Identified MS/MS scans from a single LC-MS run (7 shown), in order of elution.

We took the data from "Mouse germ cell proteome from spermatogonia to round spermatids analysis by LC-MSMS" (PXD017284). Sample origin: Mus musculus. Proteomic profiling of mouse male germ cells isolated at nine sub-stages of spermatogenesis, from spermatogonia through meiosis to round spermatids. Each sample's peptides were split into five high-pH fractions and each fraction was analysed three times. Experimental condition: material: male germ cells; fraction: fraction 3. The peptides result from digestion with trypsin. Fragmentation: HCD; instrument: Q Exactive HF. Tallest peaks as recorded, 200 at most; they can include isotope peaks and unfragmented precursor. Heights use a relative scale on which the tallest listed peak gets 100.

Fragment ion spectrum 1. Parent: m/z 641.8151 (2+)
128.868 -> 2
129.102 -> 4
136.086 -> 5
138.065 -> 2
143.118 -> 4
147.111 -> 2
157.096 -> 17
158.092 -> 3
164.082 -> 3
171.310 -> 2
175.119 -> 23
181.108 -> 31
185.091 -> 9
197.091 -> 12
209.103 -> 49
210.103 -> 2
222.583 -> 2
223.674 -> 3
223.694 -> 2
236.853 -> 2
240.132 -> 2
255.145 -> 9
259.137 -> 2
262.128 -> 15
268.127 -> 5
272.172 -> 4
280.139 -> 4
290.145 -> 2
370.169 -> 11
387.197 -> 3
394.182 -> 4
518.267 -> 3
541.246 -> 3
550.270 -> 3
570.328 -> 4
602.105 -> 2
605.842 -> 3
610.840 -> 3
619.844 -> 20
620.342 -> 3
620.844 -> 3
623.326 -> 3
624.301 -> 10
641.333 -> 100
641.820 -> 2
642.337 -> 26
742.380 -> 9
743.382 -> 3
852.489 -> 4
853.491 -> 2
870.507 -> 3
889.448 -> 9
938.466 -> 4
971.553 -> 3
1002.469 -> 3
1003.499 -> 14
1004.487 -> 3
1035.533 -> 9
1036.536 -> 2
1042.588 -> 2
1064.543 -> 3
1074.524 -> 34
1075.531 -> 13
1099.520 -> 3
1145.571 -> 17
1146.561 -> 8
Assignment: HAANFTPSGQPR
Reliability: 99%
Chemical formula: C55H83N19O17 | Theoretical neutral mass: 1281.6214 Da | Source protein: WD repeat-containing protein 74 (Wdr74, Q8VCG3) | Taxon: Mus musculus | Order taken from the database: T6-Q10
Ion assignments:
* 175.119 = y1 +R
* 272.172 = y2 +P
* 742.380 = y7
* 889.448 = y8 +F
* 1003.499 = y9 +N
* 1074.524 = y10 +A
* 1145.571 = y11 +A
* 209.103 = b2 +HA
* 280.139 = b3 +A
* 394.182 = b4 +N
* 541.246 = b5 +F
* 158.092 = y1-17
* 255.145 = y2-17
* 623.326 = y6-18
* 624.301 = y6-17
* 262.128 = b3-18
* 181.108 = a2
* 641.820 = prec(2+)
* 157.096 = PS-28 internal
* 185.091 = PS internal
* 370.169 = PSGQ internal
* 743.382 = y7 13C
* 1075.531 = y10 13C

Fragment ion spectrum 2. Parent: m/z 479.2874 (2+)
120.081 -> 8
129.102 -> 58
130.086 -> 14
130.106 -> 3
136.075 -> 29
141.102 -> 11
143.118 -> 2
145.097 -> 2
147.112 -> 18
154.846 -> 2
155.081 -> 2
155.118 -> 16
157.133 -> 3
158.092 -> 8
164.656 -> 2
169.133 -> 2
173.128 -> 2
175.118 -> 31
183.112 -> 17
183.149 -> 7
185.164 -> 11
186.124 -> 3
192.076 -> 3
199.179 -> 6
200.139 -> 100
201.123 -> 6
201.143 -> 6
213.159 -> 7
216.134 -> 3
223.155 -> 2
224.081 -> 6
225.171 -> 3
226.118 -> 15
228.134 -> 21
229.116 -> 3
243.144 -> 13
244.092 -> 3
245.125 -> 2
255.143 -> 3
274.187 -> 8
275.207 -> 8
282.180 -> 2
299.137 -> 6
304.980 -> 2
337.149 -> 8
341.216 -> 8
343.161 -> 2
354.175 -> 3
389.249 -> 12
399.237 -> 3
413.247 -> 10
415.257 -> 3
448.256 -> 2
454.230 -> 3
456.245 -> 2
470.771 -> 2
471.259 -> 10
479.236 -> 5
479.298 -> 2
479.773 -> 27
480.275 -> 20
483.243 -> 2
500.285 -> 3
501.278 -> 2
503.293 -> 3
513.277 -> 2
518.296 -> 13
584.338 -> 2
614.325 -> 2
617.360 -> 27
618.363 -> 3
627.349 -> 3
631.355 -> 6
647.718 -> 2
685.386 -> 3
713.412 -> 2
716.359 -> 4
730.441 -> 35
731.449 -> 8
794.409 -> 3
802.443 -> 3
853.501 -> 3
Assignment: NLLVENKK
Reliability: 99%
Chemical formula: C42H76N12O13 | Theoretical neutral mass: 956.5655 Da | Source protein: Pre-mRNA-splicing factor 18 (Prpf18, Q8BM39) | Taxon: Mus musculus | Order taken from the database: N1-L2
Ion assignments:
* 147.112 = y1 +K
* 275.207 = y2 +K
* 389.249 = y3 +N
* 518.296 = y4 +E
* 617.360 = y5 +V
* 730.441 = y6 +L
* 228.134 = b2 +NL
* 341.216 = b3 +L
* 129.102 = y1-18
* 130.086 = y1-17
* 500.285 = y4-18
* 713.412 = y6-17
* 200.139 = a2
* 470.771 = prec-17(2+)
* 185.164 = LV-28 internal
* 201.123 = VE-28 internal
* 213.159 = LV internal
* 229.116 = VE internal
* 243.144 = NK internal
* 244.092 = EN internal
* 343.161 = VEN internal
* 456.245 = LVEN internal
* 471.259 = VENK internal
* 130.106 = y1-18 13C
* 201.143 = a2 13C
* 618.363 = y5 13C
* 731.449 = y6 13C

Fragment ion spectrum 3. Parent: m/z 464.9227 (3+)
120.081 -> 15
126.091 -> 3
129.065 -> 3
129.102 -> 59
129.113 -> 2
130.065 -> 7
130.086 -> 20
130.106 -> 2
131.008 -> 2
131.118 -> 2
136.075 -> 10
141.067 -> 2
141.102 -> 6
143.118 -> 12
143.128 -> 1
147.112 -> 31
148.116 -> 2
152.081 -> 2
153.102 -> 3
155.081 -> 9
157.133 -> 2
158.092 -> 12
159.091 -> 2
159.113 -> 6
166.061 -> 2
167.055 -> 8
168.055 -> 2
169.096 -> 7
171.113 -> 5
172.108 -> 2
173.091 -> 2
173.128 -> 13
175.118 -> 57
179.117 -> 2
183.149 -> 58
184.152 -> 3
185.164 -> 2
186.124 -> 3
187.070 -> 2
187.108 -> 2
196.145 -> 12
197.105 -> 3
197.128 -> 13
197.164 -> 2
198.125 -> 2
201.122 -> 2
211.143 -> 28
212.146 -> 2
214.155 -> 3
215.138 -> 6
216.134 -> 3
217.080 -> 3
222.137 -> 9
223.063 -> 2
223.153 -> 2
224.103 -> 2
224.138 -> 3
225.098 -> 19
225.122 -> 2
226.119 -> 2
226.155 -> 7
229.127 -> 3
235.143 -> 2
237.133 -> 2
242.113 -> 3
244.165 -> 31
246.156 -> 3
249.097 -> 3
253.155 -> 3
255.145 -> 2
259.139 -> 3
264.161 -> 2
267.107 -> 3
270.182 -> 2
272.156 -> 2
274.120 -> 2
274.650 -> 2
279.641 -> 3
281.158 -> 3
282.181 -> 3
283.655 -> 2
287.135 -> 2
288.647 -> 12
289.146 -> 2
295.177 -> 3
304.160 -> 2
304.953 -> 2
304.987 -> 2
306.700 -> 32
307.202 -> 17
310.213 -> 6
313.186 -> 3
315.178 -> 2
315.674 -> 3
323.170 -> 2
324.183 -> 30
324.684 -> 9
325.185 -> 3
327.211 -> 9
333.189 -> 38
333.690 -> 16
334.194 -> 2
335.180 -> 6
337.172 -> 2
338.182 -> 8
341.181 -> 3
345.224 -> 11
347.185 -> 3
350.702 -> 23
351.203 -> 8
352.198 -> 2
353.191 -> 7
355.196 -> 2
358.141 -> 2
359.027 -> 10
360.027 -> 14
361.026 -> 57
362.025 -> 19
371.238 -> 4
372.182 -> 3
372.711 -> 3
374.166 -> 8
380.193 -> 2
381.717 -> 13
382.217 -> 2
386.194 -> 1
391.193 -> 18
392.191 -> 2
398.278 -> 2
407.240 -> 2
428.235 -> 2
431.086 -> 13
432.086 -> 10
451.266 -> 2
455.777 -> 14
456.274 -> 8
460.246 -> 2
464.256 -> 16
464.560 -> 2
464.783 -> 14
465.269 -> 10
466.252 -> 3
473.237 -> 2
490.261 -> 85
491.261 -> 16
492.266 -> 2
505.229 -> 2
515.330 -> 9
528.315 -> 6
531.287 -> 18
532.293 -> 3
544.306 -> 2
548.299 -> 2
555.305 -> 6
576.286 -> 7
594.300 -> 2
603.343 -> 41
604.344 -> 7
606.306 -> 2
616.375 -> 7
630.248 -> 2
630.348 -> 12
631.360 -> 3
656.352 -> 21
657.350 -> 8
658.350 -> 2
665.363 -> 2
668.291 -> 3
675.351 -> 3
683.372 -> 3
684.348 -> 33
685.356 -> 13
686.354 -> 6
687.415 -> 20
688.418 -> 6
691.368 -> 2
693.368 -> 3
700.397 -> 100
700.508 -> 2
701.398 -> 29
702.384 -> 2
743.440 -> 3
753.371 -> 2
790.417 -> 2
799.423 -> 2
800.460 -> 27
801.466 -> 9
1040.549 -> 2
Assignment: HSKPGSVPIVSER
Reliability: 99%
Chemical formula: C60H101N19O19 | Theoretical neutral mass: 1391.7521 Da | Source protein: DDB1- and CUL4-associated factor 13 (Dcaf13, Q6PAC3) | Taxon: Mus musculus | Order taken from the database: H1-S2, P4-S6
Ion assignments:
* 175.118 = y1 +R
* 304.160 = y2 +E
* 391.193 = y3 +S
* 490.261 = y4 +V
* 603.343 = y5 +I
* 700.397 = y6 +P
* 350.702 = y6(2+)
* 225.098 = b2 +HS
* 353.191 = b3 +K
* 594.300 = b6 +PGS
* 693.368 = b7 +V
* 347.185 = b7(2+)
* 790.417 = b8 +P
* 158.092 = y1-17
* 287.135 = y2-17
* 374.166 = y3-17
* 473.237 = y4-17
* 683.372 = y6-17
* 335.180 = b3-18
* 576.286 = b6-18
* 288.647 = b6-18(2+)
* 675.351 = b7-18
* 338.182 = b7-18(2+)
* 197.105 = a2
* 224.103 = PGS-18 internal
* 242.113 = PGS internal
* 295.177 = SKP-18 internal
* 310.213 = VPI internal
* 313.186 = SKP internal
* 341.181 = PGSV internal
* 129.113 = R immonium
* 289.146 = b6-18(2+) 13C
* 351.203 = y6(2+) 13C
* 491.261 = y4 13C
* 492.266 = y4 13C2
* 604.344 = y5 13C
* 701.398 = y6 13C
Likely co-fragmented peptide: KGLVAVGER, 2+, precursor 464.78. Ions: b2 186.124, b4 398.278, y5 531.287, y7 743.440, y8 800.460

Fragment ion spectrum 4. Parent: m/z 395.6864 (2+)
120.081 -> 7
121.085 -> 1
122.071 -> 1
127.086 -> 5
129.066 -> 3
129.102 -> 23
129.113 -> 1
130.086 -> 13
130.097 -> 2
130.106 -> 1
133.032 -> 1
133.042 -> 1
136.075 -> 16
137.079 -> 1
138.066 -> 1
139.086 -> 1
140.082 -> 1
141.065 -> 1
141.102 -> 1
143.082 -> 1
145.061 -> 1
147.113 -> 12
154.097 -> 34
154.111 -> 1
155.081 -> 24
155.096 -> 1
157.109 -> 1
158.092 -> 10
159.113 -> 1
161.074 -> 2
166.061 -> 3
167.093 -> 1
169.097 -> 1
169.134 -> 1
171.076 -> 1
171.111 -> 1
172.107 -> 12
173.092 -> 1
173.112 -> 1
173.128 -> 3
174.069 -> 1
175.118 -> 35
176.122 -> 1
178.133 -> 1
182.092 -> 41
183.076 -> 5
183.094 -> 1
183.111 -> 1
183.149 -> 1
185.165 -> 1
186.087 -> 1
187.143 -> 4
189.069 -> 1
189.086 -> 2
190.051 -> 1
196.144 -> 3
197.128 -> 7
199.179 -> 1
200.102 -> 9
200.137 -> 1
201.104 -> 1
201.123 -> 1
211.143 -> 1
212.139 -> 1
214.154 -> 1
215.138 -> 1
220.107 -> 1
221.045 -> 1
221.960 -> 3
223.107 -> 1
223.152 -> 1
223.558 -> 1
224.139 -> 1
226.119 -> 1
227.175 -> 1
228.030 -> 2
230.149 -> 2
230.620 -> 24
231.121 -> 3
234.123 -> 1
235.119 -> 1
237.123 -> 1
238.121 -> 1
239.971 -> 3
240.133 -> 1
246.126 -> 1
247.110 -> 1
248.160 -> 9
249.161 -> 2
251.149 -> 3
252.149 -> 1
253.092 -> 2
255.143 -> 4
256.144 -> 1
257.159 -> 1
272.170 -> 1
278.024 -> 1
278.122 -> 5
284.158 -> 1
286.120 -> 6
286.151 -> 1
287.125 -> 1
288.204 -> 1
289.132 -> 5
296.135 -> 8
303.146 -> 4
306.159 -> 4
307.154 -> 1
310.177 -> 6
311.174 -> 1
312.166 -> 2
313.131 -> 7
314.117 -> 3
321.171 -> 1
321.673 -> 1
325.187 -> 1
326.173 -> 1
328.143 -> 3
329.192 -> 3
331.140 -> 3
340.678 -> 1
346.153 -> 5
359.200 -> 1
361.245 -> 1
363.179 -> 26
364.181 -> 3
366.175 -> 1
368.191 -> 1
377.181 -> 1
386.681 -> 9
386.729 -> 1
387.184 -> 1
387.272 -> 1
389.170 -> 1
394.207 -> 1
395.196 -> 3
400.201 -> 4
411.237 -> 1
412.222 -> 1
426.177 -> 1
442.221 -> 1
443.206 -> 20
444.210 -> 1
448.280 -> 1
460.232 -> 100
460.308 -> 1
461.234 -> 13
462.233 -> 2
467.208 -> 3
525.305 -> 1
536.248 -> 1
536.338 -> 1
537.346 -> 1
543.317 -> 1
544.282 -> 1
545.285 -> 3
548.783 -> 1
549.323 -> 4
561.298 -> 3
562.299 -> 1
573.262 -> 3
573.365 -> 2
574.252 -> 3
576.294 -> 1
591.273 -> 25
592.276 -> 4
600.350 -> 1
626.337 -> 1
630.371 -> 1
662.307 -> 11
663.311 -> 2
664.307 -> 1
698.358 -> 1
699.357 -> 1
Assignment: QAMPGMR
Reliability: 99%
Chemical formula: C31H55N11O9S2 | Theoretical neutral mass: 789.3626 Da | Source protein: DNA (cytosine-5)-methyltransferase 3B (Dnmt3b, O88509) | Taxon: Mus musculus | Order taken from the database: none
Ion assignments:
* 175.118 = y1 +R
* 306.159 = y2 +M
* 363.179 = y3 +G
* 460.232 = y4 +P
* 230.620 = y4(2+)
* 591.273 = y5 +M
* 662.307 = y6 +A
* 200.102 = b2 +QA
* 331.140 = b3 +M
* 157.109 = y1-18
* 158.092 = y1-17
* 289.132 = y2-17
* 346.153 = y3-17
* 442.221 = y4-18
* 443.206 = y4-17
* 182.092 = b2-18
* 183.076 = b2-17
* 313.131 = b3-18
* 314.117 = b3-17
* 467.208 = b5-18
* 172.107 = a2
* 303.146 = a3
* 386.681 = prec-18(2+)
* 127.086 = PG-28 internal
* 155.081 = PG internal
* 161.074 = GM-28 internal
* 189.069 = GM internal
* 286.120 = MPG internal
* 129.113 = R immonium
* 173.112 = a2 13C
* 176.122 = y1 13C
* 183.094 = b2-18 13C
* 201.104 = b2 13C
* 231.121 = y4(2+) 13C
* 287.125 = MPG internal 13C
* 364.181 = y3 13C
* 387.184 = prec-18(2+) 13C
* 444.210 = y4-17 13C
* 461.234 = y4 13C
* 592.276 = y5 13C
* 663.311 = y6 13C

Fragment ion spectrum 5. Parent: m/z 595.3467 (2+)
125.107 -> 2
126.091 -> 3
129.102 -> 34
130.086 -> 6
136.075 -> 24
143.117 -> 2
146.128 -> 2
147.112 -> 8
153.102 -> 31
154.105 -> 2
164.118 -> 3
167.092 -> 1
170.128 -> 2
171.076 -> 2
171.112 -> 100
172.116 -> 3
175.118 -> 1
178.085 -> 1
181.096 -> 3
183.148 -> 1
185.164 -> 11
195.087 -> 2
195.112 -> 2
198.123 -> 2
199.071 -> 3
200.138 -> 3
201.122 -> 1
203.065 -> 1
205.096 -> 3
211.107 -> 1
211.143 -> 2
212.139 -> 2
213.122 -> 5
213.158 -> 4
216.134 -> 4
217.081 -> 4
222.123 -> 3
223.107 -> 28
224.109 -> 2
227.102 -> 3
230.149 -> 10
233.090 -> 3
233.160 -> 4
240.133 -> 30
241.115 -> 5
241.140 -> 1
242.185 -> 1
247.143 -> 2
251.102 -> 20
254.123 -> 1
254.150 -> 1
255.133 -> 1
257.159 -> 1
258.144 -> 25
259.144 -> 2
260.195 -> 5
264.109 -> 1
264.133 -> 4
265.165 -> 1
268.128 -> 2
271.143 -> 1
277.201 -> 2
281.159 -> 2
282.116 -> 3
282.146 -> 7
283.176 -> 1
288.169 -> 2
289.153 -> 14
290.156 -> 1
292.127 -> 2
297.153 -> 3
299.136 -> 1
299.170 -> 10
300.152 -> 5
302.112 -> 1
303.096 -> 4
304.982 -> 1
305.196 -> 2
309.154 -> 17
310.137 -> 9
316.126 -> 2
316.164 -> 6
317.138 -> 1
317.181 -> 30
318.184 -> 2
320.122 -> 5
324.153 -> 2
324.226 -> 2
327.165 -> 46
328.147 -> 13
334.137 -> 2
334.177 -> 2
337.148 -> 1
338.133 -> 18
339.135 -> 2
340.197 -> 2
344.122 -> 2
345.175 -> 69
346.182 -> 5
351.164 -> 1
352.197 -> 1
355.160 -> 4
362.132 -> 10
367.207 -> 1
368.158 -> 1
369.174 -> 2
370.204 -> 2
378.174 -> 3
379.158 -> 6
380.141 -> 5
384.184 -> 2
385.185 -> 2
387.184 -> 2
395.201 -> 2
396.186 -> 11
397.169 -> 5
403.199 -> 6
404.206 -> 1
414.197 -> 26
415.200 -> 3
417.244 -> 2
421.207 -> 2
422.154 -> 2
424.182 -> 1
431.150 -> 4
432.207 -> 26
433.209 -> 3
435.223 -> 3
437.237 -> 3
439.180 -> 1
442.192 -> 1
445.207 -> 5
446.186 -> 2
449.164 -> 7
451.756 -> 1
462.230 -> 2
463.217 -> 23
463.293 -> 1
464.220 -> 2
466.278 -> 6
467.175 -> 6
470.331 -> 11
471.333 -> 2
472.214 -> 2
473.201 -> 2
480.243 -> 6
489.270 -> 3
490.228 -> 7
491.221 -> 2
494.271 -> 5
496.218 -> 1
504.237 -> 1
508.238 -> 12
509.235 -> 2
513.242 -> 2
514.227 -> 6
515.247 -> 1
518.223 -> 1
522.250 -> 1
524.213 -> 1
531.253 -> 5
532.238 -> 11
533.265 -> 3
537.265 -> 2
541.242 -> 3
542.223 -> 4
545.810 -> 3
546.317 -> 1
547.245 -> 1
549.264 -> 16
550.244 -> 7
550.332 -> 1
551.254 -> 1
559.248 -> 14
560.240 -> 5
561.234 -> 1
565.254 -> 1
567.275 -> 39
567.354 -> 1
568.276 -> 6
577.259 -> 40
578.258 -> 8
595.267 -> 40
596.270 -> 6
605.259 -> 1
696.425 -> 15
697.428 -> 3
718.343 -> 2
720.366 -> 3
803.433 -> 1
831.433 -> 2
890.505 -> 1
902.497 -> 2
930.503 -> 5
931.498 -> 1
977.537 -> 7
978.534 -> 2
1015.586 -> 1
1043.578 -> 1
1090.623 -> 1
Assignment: VLSGHPEPLLK
Reliability: 90%
Chemical formula: C55H92N14O15 | Theoretical neutral mass: 1188.6867 Da | Source protein: DNA topoisomerase 2-binding protein 1 (Topbp1, Q6ZQF0) | Taxon: Mus musculus | Order taken from the database: P6-E7, P8-L9
Ion assignments:
* 147.112 = y1 +K
* 260.195 = y2 +L
* 470.331 = y4 +PL
* 696.425 = y6 +PE
* 417.244 = y7(2+) +H
* 890.505 = y8 +G
* 977.537 = y9 +S
* 489.270 = y9(2+)
* 1090.623 = y10 +L
* 545.810 = y10(2+)
* 213.158 = b2 +VL
* 494.271 = b5 +SGH
* 720.366 = b7 +PE
* 930.503 = b9 +PL
* 1043.578 = b10 +L
* 129.102 = y1-18
* 130.086 = y1-17
* 242.185 = y2-18
* 437.237 = y8-17(2+)
* 185.164 = a2
* 466.278 = a5
* 1015.586 = a10
* 471.333 = y4 13C
* 546.317 = y10(2+) 13C
* 697.428 = y6 13C
* 978.534 = y9 13C

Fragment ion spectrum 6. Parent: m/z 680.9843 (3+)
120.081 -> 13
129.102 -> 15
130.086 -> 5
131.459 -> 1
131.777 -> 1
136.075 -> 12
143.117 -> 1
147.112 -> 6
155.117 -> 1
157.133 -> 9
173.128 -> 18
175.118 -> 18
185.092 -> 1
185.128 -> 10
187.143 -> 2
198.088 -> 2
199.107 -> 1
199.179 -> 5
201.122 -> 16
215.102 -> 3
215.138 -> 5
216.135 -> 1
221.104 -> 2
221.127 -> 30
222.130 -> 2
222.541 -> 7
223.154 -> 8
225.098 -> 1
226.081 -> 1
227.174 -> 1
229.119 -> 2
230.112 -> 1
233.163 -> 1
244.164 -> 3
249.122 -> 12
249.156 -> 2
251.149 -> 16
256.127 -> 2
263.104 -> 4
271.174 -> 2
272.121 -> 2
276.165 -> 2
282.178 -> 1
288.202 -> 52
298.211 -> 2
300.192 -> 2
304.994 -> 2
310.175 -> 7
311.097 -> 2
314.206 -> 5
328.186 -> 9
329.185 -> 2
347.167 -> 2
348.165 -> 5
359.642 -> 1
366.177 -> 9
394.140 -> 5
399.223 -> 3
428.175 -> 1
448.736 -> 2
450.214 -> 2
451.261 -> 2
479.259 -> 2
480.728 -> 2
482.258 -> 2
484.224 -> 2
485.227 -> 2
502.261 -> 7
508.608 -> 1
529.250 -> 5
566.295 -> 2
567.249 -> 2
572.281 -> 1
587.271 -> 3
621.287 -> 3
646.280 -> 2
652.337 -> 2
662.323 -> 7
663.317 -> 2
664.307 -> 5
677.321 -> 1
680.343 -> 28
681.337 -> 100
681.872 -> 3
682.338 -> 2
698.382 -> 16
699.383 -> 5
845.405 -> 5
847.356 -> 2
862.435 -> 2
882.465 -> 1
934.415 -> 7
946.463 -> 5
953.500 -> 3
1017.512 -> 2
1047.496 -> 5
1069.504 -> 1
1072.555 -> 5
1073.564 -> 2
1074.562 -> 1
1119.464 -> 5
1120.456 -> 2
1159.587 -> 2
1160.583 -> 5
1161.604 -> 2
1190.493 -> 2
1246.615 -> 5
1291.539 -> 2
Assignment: ALIYSTTTAGSQMEHSGMR
Reliability: 90%
Chemical formula: C84H137N25O30S2 | Theoretical neutral mass: 2039.9405 Da | Source protein: Pleckstrin homology domain-containing family A member 7 (Plekha7, Q3UIL6) | Taxon: Mus musculus | Order taken from the database: A1-L2, Y4-T7, G10-Q12, M13-E14, S16-M18
Ion assignments:
* 175.118 = y1 +R
* 450.214 = y4 +SGM
* 587.271 = y5 +H
* 847.356 = y7 +ME
* 1119.464 = y10 +GSQ
* 1190.493 = y11 +A
* 1291.539 = y12 +T
* 646.280 = y12(2+)
* 185.128 = b2 +AL
* 298.211 = b3 +I
* 157.133 = a2
* 136.075 = Y immonium

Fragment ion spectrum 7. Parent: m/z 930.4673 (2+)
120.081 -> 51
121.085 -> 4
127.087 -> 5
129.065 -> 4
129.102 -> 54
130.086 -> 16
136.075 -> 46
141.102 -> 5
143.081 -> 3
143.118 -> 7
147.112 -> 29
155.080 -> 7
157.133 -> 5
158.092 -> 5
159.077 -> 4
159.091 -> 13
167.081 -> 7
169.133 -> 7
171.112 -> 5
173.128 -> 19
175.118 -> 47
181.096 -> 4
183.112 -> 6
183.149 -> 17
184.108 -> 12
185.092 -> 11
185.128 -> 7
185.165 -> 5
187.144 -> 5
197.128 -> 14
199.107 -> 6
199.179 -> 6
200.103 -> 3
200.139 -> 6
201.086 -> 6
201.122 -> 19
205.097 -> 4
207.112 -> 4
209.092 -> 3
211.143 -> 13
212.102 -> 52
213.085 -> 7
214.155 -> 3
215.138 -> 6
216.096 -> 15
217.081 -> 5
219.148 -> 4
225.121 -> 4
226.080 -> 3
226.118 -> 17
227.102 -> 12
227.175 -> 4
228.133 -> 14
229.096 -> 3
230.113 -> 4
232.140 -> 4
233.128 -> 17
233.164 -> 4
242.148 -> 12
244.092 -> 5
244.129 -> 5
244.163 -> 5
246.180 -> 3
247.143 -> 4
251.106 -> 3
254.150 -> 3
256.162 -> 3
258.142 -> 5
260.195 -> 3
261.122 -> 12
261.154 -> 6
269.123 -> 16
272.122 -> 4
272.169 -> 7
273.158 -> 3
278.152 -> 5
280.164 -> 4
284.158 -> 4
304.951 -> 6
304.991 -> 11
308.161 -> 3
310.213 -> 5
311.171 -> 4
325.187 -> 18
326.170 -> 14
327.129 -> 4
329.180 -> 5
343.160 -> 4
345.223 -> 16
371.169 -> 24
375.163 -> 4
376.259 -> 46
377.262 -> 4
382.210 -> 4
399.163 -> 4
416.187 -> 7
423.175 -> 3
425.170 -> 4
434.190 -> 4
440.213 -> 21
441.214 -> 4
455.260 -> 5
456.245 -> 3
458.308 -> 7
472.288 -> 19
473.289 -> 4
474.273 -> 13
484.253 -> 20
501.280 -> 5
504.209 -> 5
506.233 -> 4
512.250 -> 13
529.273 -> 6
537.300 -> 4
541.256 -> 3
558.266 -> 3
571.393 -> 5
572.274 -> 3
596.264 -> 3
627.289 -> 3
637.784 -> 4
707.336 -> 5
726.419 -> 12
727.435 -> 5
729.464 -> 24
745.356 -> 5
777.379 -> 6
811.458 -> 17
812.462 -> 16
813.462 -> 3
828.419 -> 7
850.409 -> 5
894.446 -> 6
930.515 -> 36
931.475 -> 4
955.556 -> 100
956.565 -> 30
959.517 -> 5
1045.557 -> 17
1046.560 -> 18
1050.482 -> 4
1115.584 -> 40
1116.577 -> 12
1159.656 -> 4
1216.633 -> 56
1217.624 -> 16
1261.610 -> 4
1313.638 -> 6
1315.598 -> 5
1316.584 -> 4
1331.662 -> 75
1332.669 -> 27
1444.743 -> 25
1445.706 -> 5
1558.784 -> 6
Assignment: FGPNLDTC[Carbamidomethyl]PEGTILGLR
Reliability: 99%
Chemical formula: C81H130N22O26S | Theoretical neutral mass: 1858.9247 Da | Source protein: Neuralized-like protein 4 (Neurl4, Q5NCX5) | Taxon: Mus musculus | Order taken from the database: F1-G2, P9-E10, G11-T12, G15-L16
Ion assignments:
* 175.118 = y1 +R
* 345.223 = y3 +GL
* 458.308 = y4 +L
* 571.393 = y5 +I
* 729.464 = y7 +GT
* 955.556 = y9 +PE
* 1115.584 = y10 +C[Carbamidomethyl]
* 1216.633 = y11 +T
* 1331.662 = y12 +D
* 1444.743 = y13 +L
* 1558.784 = y14 +N
* 828.419 = y15(2+) +P
* 205.097 = b2 +FG
* 416.187 = b4 +PN
* 529.273 = b5 +L
* 745.356 = b7 +DT
* 158.092 = y1-17
* 1313.638 = y12-18
* 399.163 = b4-17
* 512.250 = b5-17
* 501.280 = a5
* 269.123 = GPN internal
* 325.187 = PNL internal
* 343.160 = NLD internal
* 382.210 = GPNL internal
* 440.213 = PNLD internal
* 120.081 = F immonium
* 121.085 = F immonium 13C
* 441.214 = PNLD internal 13C
* 956.565 = y9 13C
* 1332.669 = y12 13C